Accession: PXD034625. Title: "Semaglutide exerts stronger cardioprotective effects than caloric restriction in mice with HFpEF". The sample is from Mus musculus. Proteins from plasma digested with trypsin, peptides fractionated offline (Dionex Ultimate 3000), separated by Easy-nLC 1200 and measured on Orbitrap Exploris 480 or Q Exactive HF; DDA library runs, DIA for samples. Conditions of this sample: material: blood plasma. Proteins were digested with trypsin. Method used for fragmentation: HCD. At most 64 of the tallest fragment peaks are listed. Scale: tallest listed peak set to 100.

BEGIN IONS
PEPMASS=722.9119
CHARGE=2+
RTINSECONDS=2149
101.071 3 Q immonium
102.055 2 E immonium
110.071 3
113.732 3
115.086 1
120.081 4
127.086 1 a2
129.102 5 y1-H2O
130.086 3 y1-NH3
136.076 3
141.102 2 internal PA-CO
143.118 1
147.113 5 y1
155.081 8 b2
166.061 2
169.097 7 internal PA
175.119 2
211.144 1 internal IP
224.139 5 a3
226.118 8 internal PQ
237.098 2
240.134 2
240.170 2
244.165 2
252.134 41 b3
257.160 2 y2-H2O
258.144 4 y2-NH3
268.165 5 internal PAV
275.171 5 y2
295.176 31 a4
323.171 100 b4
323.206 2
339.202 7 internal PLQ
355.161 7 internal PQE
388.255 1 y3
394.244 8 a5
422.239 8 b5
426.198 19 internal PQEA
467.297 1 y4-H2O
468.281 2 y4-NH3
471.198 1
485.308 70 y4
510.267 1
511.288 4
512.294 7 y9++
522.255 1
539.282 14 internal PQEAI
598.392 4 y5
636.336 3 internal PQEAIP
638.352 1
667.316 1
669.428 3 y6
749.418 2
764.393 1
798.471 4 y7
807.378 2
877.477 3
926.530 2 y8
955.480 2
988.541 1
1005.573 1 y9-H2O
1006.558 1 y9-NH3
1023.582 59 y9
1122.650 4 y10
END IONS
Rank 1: (+26)-AGPAVPQEAIPLQK, strong
Precursor mass error: +0.5 ppm
Matched intensity: 90%
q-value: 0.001